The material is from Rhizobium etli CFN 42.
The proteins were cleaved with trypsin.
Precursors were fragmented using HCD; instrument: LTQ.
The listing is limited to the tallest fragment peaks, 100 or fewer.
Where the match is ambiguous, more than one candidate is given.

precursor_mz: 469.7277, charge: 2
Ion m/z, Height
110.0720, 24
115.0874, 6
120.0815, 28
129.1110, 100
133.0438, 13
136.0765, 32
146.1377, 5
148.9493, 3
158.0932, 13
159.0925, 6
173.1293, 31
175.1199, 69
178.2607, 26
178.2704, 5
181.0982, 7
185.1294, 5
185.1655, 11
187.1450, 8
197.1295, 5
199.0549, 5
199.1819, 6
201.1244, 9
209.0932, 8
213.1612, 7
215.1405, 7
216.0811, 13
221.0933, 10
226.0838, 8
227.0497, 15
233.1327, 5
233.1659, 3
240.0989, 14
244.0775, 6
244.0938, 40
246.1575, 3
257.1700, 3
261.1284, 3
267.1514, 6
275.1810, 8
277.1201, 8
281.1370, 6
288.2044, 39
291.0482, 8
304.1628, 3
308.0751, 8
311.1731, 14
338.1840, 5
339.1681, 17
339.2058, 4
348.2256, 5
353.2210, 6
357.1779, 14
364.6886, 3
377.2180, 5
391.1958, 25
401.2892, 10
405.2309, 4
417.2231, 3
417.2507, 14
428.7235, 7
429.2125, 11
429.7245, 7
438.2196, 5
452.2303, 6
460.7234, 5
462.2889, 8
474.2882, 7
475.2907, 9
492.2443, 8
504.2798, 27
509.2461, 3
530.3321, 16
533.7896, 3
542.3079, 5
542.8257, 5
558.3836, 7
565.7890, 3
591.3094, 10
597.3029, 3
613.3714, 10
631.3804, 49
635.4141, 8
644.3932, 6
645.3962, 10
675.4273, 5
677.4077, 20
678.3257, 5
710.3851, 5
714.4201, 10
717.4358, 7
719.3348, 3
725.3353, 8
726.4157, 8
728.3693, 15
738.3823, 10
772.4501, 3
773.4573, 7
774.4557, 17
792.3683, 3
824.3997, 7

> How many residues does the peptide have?
Peptide length = 7 residues.

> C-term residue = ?
Arginine, R.

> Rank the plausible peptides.
C[Carbamidomethyl]M[Oxidation]TLEIR, confident

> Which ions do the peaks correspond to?
133.0438 a1+; 158.0932 y1-NH3+; 175.1199 y1+; 244.0775 b2-CH4SO+; 288.2044 y2+; 308.0751 b2+; 417.2507 y3+; 460.7234 p-H2O++; 530.3321 y4+; 613.3714 y5-H2O+; 631.3804 y5+; 714.4201 y6-CH4SO+

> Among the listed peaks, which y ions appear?
y1, y2, y3, y4 and y5.

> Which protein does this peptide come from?
Succinate dehydrogenase flavoprotein subunit (sdhA, Q2K3E5), residues 306 to 312.